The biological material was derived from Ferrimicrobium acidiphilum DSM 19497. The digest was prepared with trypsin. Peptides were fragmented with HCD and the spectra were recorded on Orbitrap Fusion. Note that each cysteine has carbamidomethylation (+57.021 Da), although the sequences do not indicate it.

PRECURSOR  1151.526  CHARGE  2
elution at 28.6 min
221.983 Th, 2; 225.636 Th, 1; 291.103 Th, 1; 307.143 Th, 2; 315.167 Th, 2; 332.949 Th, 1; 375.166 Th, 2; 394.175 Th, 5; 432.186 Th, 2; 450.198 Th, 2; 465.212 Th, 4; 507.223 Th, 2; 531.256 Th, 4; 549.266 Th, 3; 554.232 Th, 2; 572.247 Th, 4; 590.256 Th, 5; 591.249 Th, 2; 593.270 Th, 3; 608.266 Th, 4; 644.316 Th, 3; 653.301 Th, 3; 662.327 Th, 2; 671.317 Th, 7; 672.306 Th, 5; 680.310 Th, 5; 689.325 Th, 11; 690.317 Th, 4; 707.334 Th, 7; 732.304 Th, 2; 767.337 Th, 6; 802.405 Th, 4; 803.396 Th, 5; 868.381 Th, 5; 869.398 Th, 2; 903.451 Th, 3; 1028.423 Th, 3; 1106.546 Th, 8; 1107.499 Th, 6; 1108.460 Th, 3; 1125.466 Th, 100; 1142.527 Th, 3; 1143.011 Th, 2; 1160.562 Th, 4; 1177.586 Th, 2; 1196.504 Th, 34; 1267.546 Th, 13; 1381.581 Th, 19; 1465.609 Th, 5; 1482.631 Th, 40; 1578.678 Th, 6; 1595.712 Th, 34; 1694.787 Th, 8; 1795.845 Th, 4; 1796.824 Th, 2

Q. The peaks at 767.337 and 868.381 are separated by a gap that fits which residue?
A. It works out to 101.044, which fits threonine (T) (residue mass 101.048).

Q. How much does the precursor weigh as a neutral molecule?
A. Neutral mass = 2 × (m/z − 1.00728) = 2301.037 Da.

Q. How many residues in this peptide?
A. Residues: 22.

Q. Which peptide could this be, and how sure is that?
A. SASFNTVITNAAPCTSSQASCK
P(correct): 99%

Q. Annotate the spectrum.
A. [(307.143, "y2"), (315.167, "NTV internal"), (375.166, "b4-H2O"), (394.175, "y3"), (450.198, "SFNT internal"), (465.212, "y4"), (507.223, "b5"), (590.256, "b6-H2O"), (593.270, "y5"), (608.266, "b6"), (680.310, "y6"), (689.325, "b7-H2O"), (690.317, "b7-NH3"), (707.334, "b7"), (767.337, "y7"), (802.405, "b8-H2O"), (803.396, "b8-NH3"), (868.381, "y8"), (903.451, "b9-H2O"), (1028.423, "y9"), (1106.546, "b11"), (1125.466, "y10"), (1142.527, "p-H2O++"), (1143.011, "p-NH3++"), (1160.562, "b12-NH3"), (1177.586, "b12"), (1196.504, "y11"), (1267.546, "y12"), (1381.581, "y13"), (1465.609, "y14-NH3"), (1482.631, "y14"), (1578.678, "y15-NH3"), (1595.712, "y15"), (1694.787, "y16"), (1795.845, "y17")]

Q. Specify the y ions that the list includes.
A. y2, y3, y4, y5, y6, y7, y8, y9, y10, y11, y12, y13, y14, y15, y16 and y17.

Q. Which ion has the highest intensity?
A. The signal at m/z 1125.466 corresponds to y10, namely the last 10 residues (PCTSSQASCK), charge 1+.

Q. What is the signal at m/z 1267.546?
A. m/z 1267.546, ion y12, the last 12 residues (AAPCTSSQASCK), charge 1+.